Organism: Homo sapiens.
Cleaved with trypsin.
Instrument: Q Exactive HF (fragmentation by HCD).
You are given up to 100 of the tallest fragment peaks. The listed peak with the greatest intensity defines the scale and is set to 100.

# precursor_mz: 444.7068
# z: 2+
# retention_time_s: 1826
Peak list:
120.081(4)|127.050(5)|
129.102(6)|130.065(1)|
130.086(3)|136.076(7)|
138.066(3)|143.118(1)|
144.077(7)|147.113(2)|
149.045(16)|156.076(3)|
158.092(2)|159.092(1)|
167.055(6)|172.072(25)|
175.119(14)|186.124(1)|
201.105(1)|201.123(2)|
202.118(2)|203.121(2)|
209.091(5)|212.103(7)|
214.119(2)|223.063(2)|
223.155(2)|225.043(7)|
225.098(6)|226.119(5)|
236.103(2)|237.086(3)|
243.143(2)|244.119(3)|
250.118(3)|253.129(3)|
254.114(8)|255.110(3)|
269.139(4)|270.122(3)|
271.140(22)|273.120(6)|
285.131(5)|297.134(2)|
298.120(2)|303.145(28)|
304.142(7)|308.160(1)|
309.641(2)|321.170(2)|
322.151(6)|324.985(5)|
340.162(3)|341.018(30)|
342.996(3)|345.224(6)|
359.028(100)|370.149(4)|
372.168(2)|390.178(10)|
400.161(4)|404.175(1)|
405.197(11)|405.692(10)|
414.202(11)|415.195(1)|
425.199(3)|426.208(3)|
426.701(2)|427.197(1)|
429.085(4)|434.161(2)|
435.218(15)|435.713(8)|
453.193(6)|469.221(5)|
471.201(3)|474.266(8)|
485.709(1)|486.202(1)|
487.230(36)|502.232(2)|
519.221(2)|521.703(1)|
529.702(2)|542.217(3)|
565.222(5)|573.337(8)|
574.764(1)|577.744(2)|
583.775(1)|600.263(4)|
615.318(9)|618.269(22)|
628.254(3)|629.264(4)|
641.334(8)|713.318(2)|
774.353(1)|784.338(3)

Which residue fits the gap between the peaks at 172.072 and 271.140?
Measured gap 99.068 versus residue mass 99.068: a match to valine (V).

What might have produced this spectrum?
1. NGVMPSHF, 99%

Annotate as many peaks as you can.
{"imm F": 120.081, "a2": 144.077, "b2": 172.072, "a3": 243.143, "y4^2": 244.119, "b3-H2O": 253.129, "b3-NH3": 254.114, "b3": 271.140, "y2": 303.145, "internal PSH-H2O": 304.142, "y5^2": 309.641, "internal PSH": 322.151, "y3-H2O": 372.168, "y3": 390.178, "internal MPSH": 453.193, "y4-H2O": 469.221, "y4": 487.230, "y5-H2O": 600.263, "y5": 618.269, "y7": 774.353}

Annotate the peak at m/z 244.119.
The peak at m/z 244.119 is the ion y4^2, which here means the last 4 residues (PSHF), charge 2+.

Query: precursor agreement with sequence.
Calc. m/z 444.7053, error +3.5 ppm.

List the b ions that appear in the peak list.
b2 and b3.